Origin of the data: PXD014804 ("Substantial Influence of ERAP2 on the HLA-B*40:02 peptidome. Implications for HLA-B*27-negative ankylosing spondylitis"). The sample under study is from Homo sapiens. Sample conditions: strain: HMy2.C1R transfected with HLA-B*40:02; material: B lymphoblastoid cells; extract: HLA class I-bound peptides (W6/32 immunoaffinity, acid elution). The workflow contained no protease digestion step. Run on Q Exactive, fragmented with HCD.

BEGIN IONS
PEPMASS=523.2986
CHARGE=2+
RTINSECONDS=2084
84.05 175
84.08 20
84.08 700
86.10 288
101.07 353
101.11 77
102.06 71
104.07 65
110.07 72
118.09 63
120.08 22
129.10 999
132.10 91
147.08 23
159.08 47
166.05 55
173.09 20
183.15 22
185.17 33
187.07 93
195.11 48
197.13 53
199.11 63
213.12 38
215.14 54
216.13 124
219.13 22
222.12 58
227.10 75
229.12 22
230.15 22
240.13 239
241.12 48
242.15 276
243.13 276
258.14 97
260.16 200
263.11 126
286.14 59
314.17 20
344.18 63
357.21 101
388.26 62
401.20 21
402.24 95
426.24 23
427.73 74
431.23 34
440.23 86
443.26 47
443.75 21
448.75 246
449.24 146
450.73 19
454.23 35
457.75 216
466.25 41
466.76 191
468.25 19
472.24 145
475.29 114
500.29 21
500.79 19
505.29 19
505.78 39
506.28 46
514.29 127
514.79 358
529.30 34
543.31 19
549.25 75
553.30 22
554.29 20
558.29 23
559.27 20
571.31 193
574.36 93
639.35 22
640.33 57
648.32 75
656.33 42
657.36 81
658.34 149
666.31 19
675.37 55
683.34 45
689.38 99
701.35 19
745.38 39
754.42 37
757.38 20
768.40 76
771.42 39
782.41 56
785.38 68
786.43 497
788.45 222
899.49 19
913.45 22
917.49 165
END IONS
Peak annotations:
ion	m/z
y1 +L	132.10
y2 +Q	260.16
y3 +K	388.26
y4 +S	475.29
y5 +V	574.36
y6 +D	689.38
y7 +V	788.45
y8 +E	917.49
b2 +KE	258.14
b3 +V	357.21
b4 +D	472.24
b5 +V	571.31
b6 +S	658.34
b7 +K	786.43
b8(2+) +Q	457.75
y2-H2O	242.15
y2-NH3	243.13
y7-NH3	771.42
y8-H2O	899.49
y8-NH3(2+)	450.73
b2-H2O	240.13
b2-NH3	241.12
b4-H2O	454.23
b5-H2O	553.30
b5-NH3	554.29
b6-H2O	640.33
b8-H2O(2+)	448.75
b8-NH3(2+)	449.24
a1	101.11
a2	230.15
a5	543.31
parent-H2O(2+)	514.29
parent-NH3(2+)	514.79
internal SK	216.13
internal EV	229.12
internal VDV	314.17
internal VDVS	401.20
internal VSKQ	443.26
E-H2O immonium	84.05
K-NH3 immonium	84.08
L/I immonium	86.10
Q immonium	101.07
E immonium	102.06
Putative peptide: KEVDVSKQL
Conf.: almost certain
Alternative assignments: none close
Monoisotopic mass: 1044.5815 Da; Error: +1.1 ppm; Explained intensity: 63%; Bond coverage: 8 of 8; Species: Homo sapiens; Order not fixed by the main ion series: none